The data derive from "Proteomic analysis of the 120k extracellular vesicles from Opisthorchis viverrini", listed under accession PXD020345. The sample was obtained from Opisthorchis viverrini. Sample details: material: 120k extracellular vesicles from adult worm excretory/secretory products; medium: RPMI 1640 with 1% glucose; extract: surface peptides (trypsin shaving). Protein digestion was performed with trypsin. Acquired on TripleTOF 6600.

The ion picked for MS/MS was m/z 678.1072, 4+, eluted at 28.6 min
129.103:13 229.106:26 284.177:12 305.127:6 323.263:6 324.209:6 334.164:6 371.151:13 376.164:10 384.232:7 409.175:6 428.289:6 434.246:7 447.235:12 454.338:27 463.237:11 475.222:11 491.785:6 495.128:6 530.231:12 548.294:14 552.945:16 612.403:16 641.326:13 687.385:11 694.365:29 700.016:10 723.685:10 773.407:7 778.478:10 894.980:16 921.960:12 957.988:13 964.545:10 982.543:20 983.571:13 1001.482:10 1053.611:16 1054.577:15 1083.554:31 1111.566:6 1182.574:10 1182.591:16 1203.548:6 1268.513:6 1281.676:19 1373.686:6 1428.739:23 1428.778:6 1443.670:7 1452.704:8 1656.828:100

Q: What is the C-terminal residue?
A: Lysine, K.

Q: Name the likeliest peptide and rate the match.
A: KVIISAPSADAPMFVVGVNHQTYHK
Match probability: 0.99
Not ruled out: none in contention

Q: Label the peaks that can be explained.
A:
129.103: y1-H2O
284.177: y2
447.235: y3
454.338: b4
491.785: b10++
530.231: int(HQTY)
552.945: y14+++
612.403: b6
641.326: y11++
700.016: y19+++
723.685: y20+++
778.478: b8-H2O
921.960: y16++
964.545: b10-H2O
982.543: b10
1053.611: b11
1083.554: y9
1182.591: y10
1281.676: b13
1428.739: b14
1656.828: y14

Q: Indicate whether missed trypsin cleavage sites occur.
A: 1 found, after K1.

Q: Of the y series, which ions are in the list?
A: y2, y3, y9, y10, y11, y14, y16, y19 and y20.

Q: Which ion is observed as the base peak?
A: Ion y14 is the peak at m/z 1656.828: the last 14 residues (PMFVVGVNHQTYHK), charge 1+.

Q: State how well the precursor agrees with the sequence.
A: The calculated m/z equals 678.1100; accordingly, the error equals -4.1 ppm.